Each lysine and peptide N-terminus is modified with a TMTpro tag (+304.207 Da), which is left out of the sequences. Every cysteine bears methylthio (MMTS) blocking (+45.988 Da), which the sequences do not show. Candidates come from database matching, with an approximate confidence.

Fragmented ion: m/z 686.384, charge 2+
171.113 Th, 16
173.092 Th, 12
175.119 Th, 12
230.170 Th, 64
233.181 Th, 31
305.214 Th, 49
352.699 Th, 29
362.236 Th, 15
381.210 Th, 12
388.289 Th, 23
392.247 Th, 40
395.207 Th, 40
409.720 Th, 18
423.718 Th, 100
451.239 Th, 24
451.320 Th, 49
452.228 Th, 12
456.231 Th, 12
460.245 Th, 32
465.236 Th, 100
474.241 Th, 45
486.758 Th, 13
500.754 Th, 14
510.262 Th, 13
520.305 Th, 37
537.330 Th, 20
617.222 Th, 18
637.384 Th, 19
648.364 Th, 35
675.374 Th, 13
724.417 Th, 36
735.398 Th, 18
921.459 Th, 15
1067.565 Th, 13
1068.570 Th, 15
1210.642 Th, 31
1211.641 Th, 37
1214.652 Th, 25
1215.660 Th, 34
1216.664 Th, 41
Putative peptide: SQQSGEK
Assignment confidence: strong
Theoretical neutral mass: 1370.7651 Da; Matched intensity: 25%; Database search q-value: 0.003; From protein: Zinc finger protein 143 (ZNF143, P52747); Measured neutral mass: 1370.753 Da
Fragment annotation:
- y1, 451.32
- tag ion, 305.21
- b1, 392.25
- b2, 520.31
- y4, 724.42
- b3, 648.36
- y3, 637.38
- b4, 735.40
- b6, 921.46

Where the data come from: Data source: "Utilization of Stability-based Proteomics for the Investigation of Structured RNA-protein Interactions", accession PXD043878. The sample analysed here came from Homo sapiens. The sample: strain: LNCaP; material: nuclear lysate. For digestion, trypsin was used. Measured on Orbitrap Exploris 480 (HCD).